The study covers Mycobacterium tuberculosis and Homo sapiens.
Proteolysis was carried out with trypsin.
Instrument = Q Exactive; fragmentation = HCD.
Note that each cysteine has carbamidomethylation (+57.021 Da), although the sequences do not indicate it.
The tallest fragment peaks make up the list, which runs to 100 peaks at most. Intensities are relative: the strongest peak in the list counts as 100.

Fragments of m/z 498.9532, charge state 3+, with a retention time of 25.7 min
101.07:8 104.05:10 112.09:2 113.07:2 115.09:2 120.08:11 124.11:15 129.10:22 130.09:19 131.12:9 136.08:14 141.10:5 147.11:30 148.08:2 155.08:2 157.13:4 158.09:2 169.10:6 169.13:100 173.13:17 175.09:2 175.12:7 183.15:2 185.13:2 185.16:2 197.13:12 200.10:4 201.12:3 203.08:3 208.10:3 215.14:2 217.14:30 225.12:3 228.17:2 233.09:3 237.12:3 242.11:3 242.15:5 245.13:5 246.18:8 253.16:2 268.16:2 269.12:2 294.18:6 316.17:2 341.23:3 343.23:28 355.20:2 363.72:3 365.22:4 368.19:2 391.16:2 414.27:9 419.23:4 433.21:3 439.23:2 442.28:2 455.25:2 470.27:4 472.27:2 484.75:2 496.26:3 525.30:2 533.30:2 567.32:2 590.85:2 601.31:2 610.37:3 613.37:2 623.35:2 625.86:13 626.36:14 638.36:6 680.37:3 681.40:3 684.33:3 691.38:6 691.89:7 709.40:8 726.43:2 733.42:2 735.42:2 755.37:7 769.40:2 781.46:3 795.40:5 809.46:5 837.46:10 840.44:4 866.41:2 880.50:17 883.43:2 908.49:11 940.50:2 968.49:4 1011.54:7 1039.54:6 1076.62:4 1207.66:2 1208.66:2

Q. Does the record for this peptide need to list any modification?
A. No reportable modification.

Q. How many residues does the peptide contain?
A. Peptide length = 14 residues.

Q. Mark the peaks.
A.
147.11: y1 +K
246.18: y2 +V
343.23: y3 +P
414.27: y4 +A
613.37: y6 +AQ
625.86: y12++
691.38: y13++ +M
245.13: b2 +LM
316.17: b3 +A
129.10: y1-H2O
130.09: y1-NH3
228.17: y2-H2O
525.30: y5-NH3
217.14: a2
268.16: internal APV
341.23: internal ALR
368.19: internal PAAQ
439.23: internal PAAQA
470.27: internal ALRE
472.27: internal MALR
101.07: immonium Q
104.05: immonium M
112.09: immonium R-NH3
626.36: y12++ 13C
691.89: y13++ 13C

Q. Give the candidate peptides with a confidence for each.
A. {"LMALREPAAQAPVK": "99%"}
Probably mixed in: IQASTMAFK (2+), giving b2 242.15, y2 294.18, y3 365.22, y4 496.26, y7 755.37, y8 883.43